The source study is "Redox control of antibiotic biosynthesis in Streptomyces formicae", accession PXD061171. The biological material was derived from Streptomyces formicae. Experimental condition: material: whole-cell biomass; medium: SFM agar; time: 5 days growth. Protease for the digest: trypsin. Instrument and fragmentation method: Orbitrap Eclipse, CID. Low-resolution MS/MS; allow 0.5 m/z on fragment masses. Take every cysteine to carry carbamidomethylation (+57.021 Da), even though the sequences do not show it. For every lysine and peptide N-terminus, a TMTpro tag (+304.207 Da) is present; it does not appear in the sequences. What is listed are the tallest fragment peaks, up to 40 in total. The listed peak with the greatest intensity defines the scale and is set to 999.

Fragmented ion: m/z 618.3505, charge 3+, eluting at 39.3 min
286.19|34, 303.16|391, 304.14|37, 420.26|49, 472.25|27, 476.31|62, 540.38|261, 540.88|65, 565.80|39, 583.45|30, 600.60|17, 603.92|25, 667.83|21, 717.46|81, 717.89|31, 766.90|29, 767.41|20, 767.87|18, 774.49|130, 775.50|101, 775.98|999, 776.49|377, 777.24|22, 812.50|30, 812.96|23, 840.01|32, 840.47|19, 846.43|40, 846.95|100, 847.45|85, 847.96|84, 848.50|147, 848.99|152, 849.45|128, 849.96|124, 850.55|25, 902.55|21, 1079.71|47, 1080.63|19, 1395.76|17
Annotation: 286.19: y2-17, 303.16: y2, 420.26: b1, 476.31: b3(2+), 540.38: b4(2+), 667.83: b7(2+), 717.46: y10(2+), 766.90: b9-18(2+), 774.49: y7, 775.98: b9(2+), 840.01: b10(2+), 902.55: y8, 1079.71: b4, 1080.63: b4+i
Peptide candidates:
1) DKVQPGTTDQR (confidence 99%)
Elemental formula: C66[13C]14H135N19[15N]4O26 | Share of listed intensity explained: 55% | Precursor neutral mass: 1852.030 Da | Residues whose order the peaks leave open: K2-V3, P5-T7, T8-D9